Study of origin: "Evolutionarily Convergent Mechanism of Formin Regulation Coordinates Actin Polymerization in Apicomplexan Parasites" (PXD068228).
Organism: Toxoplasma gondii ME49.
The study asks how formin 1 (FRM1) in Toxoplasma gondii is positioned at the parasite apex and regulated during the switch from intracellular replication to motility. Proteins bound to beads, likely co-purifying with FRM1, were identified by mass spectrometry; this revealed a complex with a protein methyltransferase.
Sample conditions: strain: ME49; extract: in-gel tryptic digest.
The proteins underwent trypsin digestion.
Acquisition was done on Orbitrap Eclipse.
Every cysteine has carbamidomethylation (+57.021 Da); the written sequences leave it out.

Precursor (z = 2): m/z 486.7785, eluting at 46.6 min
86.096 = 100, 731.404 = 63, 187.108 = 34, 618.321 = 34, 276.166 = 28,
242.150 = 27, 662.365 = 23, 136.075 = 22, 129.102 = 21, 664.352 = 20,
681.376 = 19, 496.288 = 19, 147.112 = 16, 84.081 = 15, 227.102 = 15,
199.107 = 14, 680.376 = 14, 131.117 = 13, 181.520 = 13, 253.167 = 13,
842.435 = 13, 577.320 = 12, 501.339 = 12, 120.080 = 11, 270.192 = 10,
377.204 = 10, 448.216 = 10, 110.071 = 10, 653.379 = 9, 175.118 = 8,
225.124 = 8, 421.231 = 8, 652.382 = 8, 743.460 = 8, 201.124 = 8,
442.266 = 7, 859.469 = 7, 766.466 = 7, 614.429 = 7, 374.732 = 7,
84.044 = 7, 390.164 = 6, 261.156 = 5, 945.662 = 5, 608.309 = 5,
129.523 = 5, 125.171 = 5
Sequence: IQLGLGDTR (99%)
Molecular formula: C41H73N13O14
Error: +2.5 ppm
Intensity explained: 42%
Backbone bonds with an ion: 6 of 8
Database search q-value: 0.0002
Organism: Toxoplasma gondii
Neutral mass: 971.542 Da
Fragment matches: {"84.044": "immonium Q-NH3", "86.096": "immonium L/I", "175.118": "y1", "225.124": "b2-NH3", "242.150": "b2", "276.166": "y2", "421.231": "y8-H2O^2+", "448.216": "y4", "618.321": "y6", "731.404": "y7", "842.435": "y8-NH3", "859.469": "y8"}
Likely co-fragmented peptide: LRPEPSLSSLTEK (3+, m/z 486.27): y1 147.112, b2 270.192, y3 377.204, b4 496.288, y5 577.320, y6 664.352, b6 680.376